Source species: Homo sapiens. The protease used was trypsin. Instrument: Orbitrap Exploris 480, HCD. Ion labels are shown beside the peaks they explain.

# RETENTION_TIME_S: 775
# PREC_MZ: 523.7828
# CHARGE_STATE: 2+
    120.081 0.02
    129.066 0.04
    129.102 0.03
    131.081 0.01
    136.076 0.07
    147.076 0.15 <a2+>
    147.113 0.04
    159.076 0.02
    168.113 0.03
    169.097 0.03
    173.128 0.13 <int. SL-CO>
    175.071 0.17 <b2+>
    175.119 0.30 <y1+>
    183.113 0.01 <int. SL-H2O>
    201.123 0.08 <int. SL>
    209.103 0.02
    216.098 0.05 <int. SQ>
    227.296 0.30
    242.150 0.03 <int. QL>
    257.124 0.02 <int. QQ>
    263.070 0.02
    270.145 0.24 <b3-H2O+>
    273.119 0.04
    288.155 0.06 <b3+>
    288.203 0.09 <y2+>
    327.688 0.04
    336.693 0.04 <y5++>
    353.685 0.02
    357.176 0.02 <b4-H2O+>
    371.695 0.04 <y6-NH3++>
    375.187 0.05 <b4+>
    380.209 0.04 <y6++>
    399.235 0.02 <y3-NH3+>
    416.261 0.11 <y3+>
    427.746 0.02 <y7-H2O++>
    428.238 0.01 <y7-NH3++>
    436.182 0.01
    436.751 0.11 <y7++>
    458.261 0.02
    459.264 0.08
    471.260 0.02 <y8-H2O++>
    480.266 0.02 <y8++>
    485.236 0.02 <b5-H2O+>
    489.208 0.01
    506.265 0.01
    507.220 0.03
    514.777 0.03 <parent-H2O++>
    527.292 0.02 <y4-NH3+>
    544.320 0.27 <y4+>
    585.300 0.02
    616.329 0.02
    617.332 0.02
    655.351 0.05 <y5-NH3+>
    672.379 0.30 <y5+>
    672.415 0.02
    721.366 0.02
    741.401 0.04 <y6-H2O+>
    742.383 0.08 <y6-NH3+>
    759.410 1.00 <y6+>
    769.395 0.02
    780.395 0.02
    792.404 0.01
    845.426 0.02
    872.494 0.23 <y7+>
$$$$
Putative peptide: SSLSQQQLR (confidence 99%)
Modified residues: none | Elemental formula: C42H75N15O16 | Precursor error: -0.5 ppm | Share of listed intensity explained: 78% | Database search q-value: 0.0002 | Protein match: Chondroitin sulfate proteoglycan 4 (CSPG4, Q6UVK1) | Protein's organism: Homo sapiens | Order not shown by the fragments: none